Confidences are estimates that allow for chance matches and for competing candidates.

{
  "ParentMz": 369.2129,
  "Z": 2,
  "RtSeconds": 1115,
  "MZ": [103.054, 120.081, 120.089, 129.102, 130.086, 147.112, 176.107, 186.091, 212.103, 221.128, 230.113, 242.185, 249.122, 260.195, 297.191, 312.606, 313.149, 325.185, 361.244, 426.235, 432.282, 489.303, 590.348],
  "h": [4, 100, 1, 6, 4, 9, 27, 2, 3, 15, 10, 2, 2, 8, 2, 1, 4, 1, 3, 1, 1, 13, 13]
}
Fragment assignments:
ion	m/z
y1	147.112
y2	260.195
y3	361.244
y4	432.282
y5	489.303
y6	590.348
b2	249.122
y1-H2O	129.102
y1-NH3	130.086
y2-H2O	242.185
a2	221.128
int TGA-H2O	212.103
int TGA	230.113
imm. F	120.081
Match: FTGATLK (99%)
Modified residues: none | Monoisotopic mass: 736.4119 Da | Precursor mass error: -0.9 ppm | Share of listed intensity explained: 81% | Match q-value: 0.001 | From protein: Integrase catalytic domain-containing protein (PCOR1329_LOCUS63263, A0ABN9W1V1) | Residues: 2193-2199 | Precursor neutral mass: 736.411 Da | Order not shown by the fragments: none

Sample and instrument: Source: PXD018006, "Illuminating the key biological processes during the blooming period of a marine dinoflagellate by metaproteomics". Species: Prorocentrum donghaiense. Conditions of this sample: material: cells (field phytoplankton); setting: coastal sea, dinoflagellate bloom area; extract: tryptic peptides, high-pH reversed-phase fraction. The digesting enzyme was trypsin. These are HCD spectra acquired on Q Exactive HF.